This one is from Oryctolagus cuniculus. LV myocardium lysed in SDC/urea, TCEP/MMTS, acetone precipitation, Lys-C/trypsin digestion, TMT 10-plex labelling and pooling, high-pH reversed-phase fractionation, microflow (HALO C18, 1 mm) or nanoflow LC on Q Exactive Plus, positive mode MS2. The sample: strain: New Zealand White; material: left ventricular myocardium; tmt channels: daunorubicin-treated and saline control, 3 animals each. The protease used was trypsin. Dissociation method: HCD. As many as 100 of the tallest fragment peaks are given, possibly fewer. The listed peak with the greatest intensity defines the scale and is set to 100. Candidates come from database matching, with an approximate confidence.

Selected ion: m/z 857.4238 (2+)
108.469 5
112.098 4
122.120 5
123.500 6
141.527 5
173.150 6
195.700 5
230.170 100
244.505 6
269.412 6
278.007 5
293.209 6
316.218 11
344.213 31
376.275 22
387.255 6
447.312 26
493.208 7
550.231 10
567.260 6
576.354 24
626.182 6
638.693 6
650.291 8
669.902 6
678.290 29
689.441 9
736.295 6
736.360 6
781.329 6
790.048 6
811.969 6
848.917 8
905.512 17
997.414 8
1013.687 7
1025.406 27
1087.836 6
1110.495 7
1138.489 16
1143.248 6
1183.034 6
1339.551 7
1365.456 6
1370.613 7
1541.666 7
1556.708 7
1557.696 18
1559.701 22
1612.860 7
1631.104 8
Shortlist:
1. [TMT6plex]-NC[Methylthio]GQMSEIEAK[TMT6plex] (almost certain, 99%)
Formula: C64[13C]8H122N16[15N]2O23S3
Calculated monoisotopic mass: 1712.8301 Da
Cleavages seen: 9 of 10
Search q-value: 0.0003
From protein: Talin 1 (TLN1, G1SYV9)
Residues: 285-295
Species: Oryctolagus cuniculus
Observed mass: 1712.833 Da
Residues the ladder does not order: S6-E7
Peak assignments: [(376.275, "y1"), (447.312, "y2"), (576.354, "y3"), (689.441, "y4"), (905.512, "y6"), (344.213, "b1"), (493.208, "b2"), (550.231, "b3"), (678.290, "b4"), (1025.406, "b7"), (1138.489, "b8"), (316.218, "a1"), (650.291, "a4"), (997.414, "a7"), (1110.495, "a8"), (230.170, "whole tag")]